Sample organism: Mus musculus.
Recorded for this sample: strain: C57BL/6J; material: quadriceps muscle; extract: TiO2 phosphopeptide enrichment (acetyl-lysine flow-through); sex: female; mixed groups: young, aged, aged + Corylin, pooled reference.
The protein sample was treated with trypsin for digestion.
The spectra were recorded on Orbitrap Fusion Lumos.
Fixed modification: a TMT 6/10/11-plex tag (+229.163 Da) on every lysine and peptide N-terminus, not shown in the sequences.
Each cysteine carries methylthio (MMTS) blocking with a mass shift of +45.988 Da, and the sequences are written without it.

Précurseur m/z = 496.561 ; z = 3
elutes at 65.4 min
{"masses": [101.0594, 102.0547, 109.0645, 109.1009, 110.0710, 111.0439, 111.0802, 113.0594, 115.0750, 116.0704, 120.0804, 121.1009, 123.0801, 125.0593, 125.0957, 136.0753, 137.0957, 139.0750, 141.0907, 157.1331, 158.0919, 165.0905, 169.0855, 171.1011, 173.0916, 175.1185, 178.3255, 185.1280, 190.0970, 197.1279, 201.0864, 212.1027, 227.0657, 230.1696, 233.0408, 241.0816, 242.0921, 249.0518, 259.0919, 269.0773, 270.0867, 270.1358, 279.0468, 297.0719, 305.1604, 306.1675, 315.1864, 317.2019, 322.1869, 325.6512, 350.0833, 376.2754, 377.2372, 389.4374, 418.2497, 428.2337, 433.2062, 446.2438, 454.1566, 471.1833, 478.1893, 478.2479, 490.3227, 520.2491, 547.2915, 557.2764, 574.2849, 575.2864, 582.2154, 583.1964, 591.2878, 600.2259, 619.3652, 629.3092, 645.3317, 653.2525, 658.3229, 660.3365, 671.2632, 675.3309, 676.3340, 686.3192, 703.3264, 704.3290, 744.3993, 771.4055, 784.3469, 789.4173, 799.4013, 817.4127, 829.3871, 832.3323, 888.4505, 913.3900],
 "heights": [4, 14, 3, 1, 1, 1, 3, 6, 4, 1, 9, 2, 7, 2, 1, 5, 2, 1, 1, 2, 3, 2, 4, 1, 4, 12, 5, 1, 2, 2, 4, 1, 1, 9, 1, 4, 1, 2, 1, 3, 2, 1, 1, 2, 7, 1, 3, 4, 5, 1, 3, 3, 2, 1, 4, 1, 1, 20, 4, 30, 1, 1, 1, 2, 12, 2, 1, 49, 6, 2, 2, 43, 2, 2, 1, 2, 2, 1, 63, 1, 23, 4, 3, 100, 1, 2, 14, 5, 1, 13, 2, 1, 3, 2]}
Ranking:
1. SEEELAECFR 0.99
Mods: only the fixed ones; Formula: C59[13C]4H99N14[15N]O22S2; Explained intensity: 82%; Order not fixed by the main ion series: none
Explained peaks:
175.1185	y1
322.1869	y2
471.1833	y3
600.2259	y4
671.2632	y5
784.3469	y6
913.3900	y7
317.2019	b1
446.2438	b2
575.2864	b3
704.3290	b4
817.4127	b5
888.4505	b6
158.0919	y1-NH3
305.1604	y2-NH3
454.1566	y3-NH3
582.2154	y4-H2O
583.1964	y4-NH3
653.2525	y5-H2O
428.2337	b2-H2O
557.2764	b3-H2O
686.3192	b4-H2O
799.4013	b5-H2O
418.2497	a2
547.2915	a3
676.3340	a4
789.4173	a5
157.1331	int. LA-CO
173.0916	int. AE-CO
185.1280	int. LA
201.0864	int. AE
241.0816	int. EE-H2O
259.0919	int. EE
269.0773	int. CF-CO
279.0468	int. EC
297.0719	int. CF
350.0833	int. AEC
102.0547	E immonium
120.0804	F immonium
230.1696	cleaved tag